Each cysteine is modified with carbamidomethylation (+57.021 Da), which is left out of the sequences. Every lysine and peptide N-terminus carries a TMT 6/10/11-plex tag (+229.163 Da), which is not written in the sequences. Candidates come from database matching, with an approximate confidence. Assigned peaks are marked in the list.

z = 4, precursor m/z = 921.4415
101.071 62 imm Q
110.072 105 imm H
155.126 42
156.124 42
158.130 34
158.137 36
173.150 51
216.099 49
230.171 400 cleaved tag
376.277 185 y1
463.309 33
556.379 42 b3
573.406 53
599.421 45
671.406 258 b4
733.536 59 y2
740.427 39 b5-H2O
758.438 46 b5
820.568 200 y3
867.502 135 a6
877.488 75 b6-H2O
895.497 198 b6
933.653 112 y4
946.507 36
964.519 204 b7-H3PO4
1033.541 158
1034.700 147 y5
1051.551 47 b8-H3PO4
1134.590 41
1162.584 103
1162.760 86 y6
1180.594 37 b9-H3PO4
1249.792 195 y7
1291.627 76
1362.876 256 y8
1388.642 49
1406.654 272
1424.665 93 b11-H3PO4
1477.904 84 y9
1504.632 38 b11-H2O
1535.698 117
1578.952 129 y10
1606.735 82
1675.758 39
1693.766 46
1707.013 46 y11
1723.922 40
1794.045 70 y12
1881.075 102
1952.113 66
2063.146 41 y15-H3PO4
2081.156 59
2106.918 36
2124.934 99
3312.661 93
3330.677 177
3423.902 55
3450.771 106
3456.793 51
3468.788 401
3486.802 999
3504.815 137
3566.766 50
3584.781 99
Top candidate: GLRDSHS[Phospho]SEEDEAS[Phospho]SQTDLSQTISKK
Assignment confidence: 50%
Alternative assignments: GLRDSHSS[Phospho]EEDEAS[Phospho]SQTDLSQTISKK (25%); GLRDSHS[Phospho]SEEDEASS[Phospho]QTDLSQTISKK (15%); GLRDSHSS[Phospho]EEDEASS[Phospho]QTDLSQTISKK (5%)
The site of the modification is ambiguous.
Protein: Torsin-1A-interacting protein 1 (TOR1AIP1, Q5JTV8); Location: 150-175; Taxon: Homo sapiens; Precursor neutral mass: 3681.737 Da

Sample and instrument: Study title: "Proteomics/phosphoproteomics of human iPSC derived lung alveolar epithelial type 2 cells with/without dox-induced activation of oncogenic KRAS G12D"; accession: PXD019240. Origin (species): Homo sapiens. Recorded for this sample: strain: iPSC line with NKX2-1 GFP and SFTPC tdTomato reporters; material: iPSC-derived alveolar epithelial type 2 cells; genotype: doxycycline-inducible KRAS G12D in AAVS1; extract: phosphopeptide enrichment; tmt mix: doxycycline vs vehicle. Proteolysis: trypsin. Instrument: Q Exactive HF-X. The peak lists were processed by MaxQuant, which moves fragments of known charge to their 1+ m/z.